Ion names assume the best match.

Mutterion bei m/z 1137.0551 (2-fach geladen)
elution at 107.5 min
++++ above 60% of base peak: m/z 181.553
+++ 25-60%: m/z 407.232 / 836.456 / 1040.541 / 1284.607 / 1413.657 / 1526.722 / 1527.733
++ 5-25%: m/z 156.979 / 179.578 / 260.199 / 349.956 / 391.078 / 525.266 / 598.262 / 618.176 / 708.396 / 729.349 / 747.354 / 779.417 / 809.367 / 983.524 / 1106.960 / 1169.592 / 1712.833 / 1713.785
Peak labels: y2+ +LK = 260.199, y3+ +M(ox) = 407.232, y6+ +TTV = 708.396, y8+ +GA = 836.456, y9+ +F = 983.524, y10+ +G = 1040.541, y11+ +E = 1169.592, y12+ +D = 1284.607, y13+ +E = 1413.657, y14+ +L = 1526.722, y15+ +W = 1712.833, b7+ = 747.354, b7-H2O+ = 729.349, y14+ iso1 = 1527.733
Best candidate: LSATSTWLEDEGFGATTVM(ox)LK, very high, 99%
PTMs: oxidation on M19
Formula: C100H157N23O35S
Calculated mass: 2272.0933 Da
Mass error: +1.0 ppm
Bond coverage: 11 of 20
From protein: Hypoxia up-regulated protein 1 (Hyou1, Q9JKR6)
Position in protein: 775-795
Organism: Mus musculus
Order not shown by the fragments: L1-T6, G14-A15, T16-V18, L20-K21

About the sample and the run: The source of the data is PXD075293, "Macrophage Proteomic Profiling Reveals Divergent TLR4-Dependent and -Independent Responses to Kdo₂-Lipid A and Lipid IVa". Species: Mus musculus. Sample details: strain: immortalized bone-marrow-derived macrophages (iBMDM); material: cells; genotype: wild type; treatment: Pam3CSK4 priming then transfected Kdo2-lipid A (double stimulation); time: 6 h priming then 24 h transfection. Protease: trypsin. Fragmentation was carried out by HCD, with LTQ Orbitrap Elite as the instrument.